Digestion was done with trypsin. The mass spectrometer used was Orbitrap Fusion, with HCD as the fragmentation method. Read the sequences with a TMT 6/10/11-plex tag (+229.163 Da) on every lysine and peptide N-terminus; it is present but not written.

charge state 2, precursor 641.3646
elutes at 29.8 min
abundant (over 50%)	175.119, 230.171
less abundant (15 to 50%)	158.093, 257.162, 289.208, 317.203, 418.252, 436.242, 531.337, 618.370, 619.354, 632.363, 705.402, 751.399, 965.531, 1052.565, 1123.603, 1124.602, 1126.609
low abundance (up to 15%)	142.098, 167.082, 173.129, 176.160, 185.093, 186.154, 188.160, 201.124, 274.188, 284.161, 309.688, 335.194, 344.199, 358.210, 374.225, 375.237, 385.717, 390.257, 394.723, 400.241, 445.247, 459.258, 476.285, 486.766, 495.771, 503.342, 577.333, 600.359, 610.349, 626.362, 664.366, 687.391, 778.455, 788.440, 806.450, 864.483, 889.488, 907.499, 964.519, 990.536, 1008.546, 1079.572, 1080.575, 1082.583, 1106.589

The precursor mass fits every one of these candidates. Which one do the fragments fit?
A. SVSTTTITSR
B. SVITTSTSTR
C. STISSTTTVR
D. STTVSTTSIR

Chosen: C (STISSTTTVR).

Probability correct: 0.99
Peak labels: 158.093 [y1-17] | 173.129 [internal-IS-28] | 175.119 [y1] | 201.124 [internal-IS] | 230.171 [cleaved tag] | 257.162 [y2-17] | 274.188 [y2] | 289.208 [a1] | 317.203 [b1] | 358.210 [y3-17] | 375.237 [y3] | 390.257 [a2] | 400.241 [b2-18] | 418.252 [b2] | 459.258 [y4-17] | 476.285 [y4] | 503.342 [a3] | 531.337 [b3] | 577.333 [y5] | 600.359 [b4-18] | 618.370 [b4] | 632.363 [precursor-18(2+)] | 664.366 [y6] | 687.391 [b5-18] | 705.402 [b5] | 751.399 [y7] | 778.455 [a6] | 788.440 [b6-18] | 806.450 [b6] | 864.483 [y8] | 889.488 [b7-18] | 907.499 [b7] | 965.531 [y9] | 990.536 [b8-18] | 1008.546 [b8]